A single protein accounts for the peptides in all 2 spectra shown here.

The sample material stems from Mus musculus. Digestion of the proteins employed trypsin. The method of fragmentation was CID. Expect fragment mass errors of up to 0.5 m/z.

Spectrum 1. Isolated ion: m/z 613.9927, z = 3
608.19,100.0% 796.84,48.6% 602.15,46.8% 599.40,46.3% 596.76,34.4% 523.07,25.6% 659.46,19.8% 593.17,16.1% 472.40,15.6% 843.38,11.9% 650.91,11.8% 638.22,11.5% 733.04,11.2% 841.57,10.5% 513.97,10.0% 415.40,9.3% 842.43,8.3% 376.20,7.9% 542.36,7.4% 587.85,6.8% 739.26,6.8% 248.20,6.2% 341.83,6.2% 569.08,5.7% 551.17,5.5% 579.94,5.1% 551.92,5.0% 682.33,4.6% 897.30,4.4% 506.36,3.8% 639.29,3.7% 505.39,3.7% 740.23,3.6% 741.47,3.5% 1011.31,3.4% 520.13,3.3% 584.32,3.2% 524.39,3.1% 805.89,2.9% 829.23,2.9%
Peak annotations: 608.19: p-18^3; 602.15: b(9)^2; 523.07: y(2) or b(7)^2; 659.46: b(10)^2; 593.17: b(9)-17^2 or b(9)-18^2; 472.40: b(6)^2; 638.22: y(3); 733.04: b(11)^2; 415.40: b(5)^2; 376.20: y(1); 739.26: y(4); 341.83: b(4)^2; 569.08: b(3); 579.94: y(8)^2; 682.33: b(4); 897.30: y(6); 639.29: y(3) isotope; 740.23: y(4) isotope; 1011.31: y(7); 829.23: b(5)
Proposed peptides:
  [TMT6plex]-DSHLFNTGTDFK[TMT6plex] (0.99)

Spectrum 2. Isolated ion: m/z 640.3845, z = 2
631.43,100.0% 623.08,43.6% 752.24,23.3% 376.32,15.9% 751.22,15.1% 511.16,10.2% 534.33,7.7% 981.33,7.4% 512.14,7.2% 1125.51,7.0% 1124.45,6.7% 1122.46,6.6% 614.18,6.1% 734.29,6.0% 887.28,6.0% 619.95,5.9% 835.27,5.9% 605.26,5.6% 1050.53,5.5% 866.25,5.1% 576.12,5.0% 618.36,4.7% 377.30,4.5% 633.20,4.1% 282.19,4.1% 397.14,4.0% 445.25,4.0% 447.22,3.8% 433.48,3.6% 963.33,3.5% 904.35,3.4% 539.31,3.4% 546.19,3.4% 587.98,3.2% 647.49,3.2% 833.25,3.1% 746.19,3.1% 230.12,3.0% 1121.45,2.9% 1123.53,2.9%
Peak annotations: 631.43: p-18^2; 376.32: y(1); 534.33: y(3); 734.29: y(5); 887.28: b(7)-17; 835.27: y(6); 605.26: a(4); 377.30: y(1) isotope; 633.20: b(4); 445.25: b(2); 447.22: y(2); 963.33: y(7); 904.35: b(7); 546.19: b(3); 647.49: y(4); 833.25: b(6); 746.19: b(5)
Proposed peptides:
  [TMT6plex]-SQTSLSAK[TMT6plex] (0.99)

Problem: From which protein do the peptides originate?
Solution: Bridge-like lipid transfer protein family member 3B (Bltp3b, A2RSJ4).

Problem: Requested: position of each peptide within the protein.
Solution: SQTSLSAK (1077-1084), DSHLFNTGTDFK (1359-1370).

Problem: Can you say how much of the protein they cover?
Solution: Sequence coverage is 1% (20 of 1457 residues).